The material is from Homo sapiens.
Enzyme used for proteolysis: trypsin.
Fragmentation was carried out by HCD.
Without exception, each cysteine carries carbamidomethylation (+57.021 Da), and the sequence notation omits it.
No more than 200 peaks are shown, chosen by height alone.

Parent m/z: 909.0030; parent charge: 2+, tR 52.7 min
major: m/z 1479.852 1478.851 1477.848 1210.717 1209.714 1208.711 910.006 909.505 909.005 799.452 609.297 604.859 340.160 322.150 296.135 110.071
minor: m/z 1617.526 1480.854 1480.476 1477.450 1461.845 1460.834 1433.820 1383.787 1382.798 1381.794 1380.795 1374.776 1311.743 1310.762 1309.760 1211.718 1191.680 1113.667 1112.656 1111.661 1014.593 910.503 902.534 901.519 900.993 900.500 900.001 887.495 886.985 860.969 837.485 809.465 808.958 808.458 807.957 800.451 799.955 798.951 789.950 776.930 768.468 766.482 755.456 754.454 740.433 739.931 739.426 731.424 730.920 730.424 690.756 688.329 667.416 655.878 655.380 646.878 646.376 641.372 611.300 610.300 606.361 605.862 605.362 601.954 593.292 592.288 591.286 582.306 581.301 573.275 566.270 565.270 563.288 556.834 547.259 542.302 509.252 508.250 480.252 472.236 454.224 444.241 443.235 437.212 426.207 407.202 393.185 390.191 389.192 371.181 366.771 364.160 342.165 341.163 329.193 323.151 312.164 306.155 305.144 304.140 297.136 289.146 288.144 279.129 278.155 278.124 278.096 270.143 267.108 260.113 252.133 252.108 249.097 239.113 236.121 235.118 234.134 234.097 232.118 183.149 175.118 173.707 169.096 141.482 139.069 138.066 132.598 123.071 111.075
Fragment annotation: 1478.851 (y14 isotope); 1477.848 (y14); 1208.711 (y11); 340.160 (b3); 1209.714 (y11 isotope); 909.505 (p++ isotope); 1479.852 (y14 2nd isotope); 322.150 (b3-H2O); 110.071 (immonium H); 909.005 (p++); 910.006 (p++ 2nd isotope); 799.452 (y15-NH3++); 1210.717 (y11 2nd isotope); 604.859 (y11++); 609.297 (b6); 605.362 (y11++ isotope); 591.286 (b6-H2O); 798.951 (y15-H2O++); 808.458 (y15++ isotope); 341.163 (b3 isotope); 1309.760 (y12); 508.250 (b5); 235.118 (internal HP); 1310.762 (y12 isotope); 910.503 (p++ 3rd isotope); 799.955 (y15-NH3++ isotope); 1111.661 (y10); 1381.794 (y13 isotope); 610.300 (b6 isotope); 739.931 (y14++ isotope); 807.957 (y15++); 1380.795 (y13); 900.500 (p-NH3++); 1480.854 (y14 3rd isotope); 329.193 (y3); 739.426 (y14++); 1112.656 (y10 isotope); 808.958 (y15++ 2nd isotope); 592.288 (b6-H2O isotope); 900.001 (p-H2O++); 605.862 (y11++ 2nd isotope); 901.519 (y8); 323.151 (b3-H2O isotope); 581.301 (a6); 1382.798 (y13 2nd isotope); 730.920 (y14-NH3++); 270.143 (internal PAT); 443.235 (y4); 740.433 (y14++ 2nd isotope); 407.202 (internal THPA); 800.451 (y15-NH3++ 2nd isotope); 1211.718 (y11 3rd isotope); 641.372 (y6); 509.252 (b5 isotope); 754.454 (y7); 1460.834 (y14-NH3); 542.302 (y5); 437.212 (b4); 169.096 (internal PA); 312.164 (a3); 755.456 (y7 isotope); 655.380 (y12++); 730.424 (y14-H2O++); 306.155 (internal HPA); 1113.667 (y10 2nd isotope); 111.075 (immonium H isotope); 611.300 (b6 2nd isotope); 667.416 (internal PPIFLV); 239.113 (internal TH); 236.121 (internal HP isotope); 809.465 (y15++ 3rd isotope); 646.376 (y12-H2O++); 1191.680 (y11-NH3); 480.252 (a5); 1461.845 (y14-NH3 isotope); 175.118 (y1); 731.424 (y14-NH3++ isotope); 342.165 (b3 2nd isotope); 593.292 (b6-H2O 2nd isotope); 606.361 (y11++ 3rd isotope); 646.878 (y12-H2O++ isotope); 426.207 (y4-NH3); 1374.776 (b13); 444.241 (y4 isotope); 655.878 (y12++ isotope); 582.306 (a6 isotope); 252.133 (internal PAT-H2O)
Possible identities:
  TTHPATPPIFLVVNPGR - 99%
PTMs: none
Molecular formula: C84H133N23O22
Precursor mass error: -4.5 ppm
Explained intensity: 90%
Organism: Homo sapiens